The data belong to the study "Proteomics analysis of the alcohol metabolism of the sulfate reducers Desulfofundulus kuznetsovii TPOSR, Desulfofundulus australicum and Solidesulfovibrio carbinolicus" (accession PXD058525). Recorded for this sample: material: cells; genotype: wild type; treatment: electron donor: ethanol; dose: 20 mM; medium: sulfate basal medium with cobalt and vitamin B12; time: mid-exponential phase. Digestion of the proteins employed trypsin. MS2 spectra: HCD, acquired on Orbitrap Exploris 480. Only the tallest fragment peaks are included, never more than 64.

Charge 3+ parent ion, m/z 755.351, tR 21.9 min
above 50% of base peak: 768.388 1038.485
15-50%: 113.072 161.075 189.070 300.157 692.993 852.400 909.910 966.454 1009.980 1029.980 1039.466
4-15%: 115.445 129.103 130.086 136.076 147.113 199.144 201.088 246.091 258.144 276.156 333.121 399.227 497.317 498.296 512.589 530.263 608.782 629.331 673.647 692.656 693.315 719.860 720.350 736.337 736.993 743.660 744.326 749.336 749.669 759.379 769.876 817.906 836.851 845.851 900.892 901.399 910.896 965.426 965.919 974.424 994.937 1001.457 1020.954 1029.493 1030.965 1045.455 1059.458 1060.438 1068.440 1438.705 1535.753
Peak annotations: y1-H2O at 129.10, y1-NH3 at 130.09, immonium Y at 136.08, y1 at 147.11, a2 at 161.08, b2 at 189.07, b3 at 246.09, y2-H2O at 258.14, y2 at 276.16, b4 at 333.12, y10^2 at 608.78, y17^3 at 673.65, y18^3 at 692.66, y18^3 iso1 at 692.99, y19^3 at 736.34, p-H2O^3 at 749.34, p-NH3^3 at 749.67, y14^2 at 852.40, y15-H2O^2 at 900.89, b9-H2O at 901.40, y15^2 at 909.91, y16^2 at 966.45, b18^2 at 994.94, y17-NH3^2 at 1001.46, y17^2 at 1009.98, y18-NH3^2 at 1029.98, y18^2 at 1038.49, b19^2 at 1059.46
Best candidate: GMGSIDAMREGSSDRYFQEK
Est. probability: 0.90
Other possibilities: none in contention
Chemical formula: C93H146N28O34S2; Monoisotopic mass: 2262.9998 Da; Backbone bonds with an ion: 9 of 19; Source protein: Inosine-5'-monophosphate dehydrogenase (guaB, A0A4P6HQZ5); Protein positions: 385-404
Probably co-isolated: AEVVVMVPPGADAHTYEPKPR (3+), giving b2 at 201.09, b3 at 300.16, b4 at 399.23, y4 at 497.32, b5 at 498.30, b6 at 629.33, y13 at 1438.71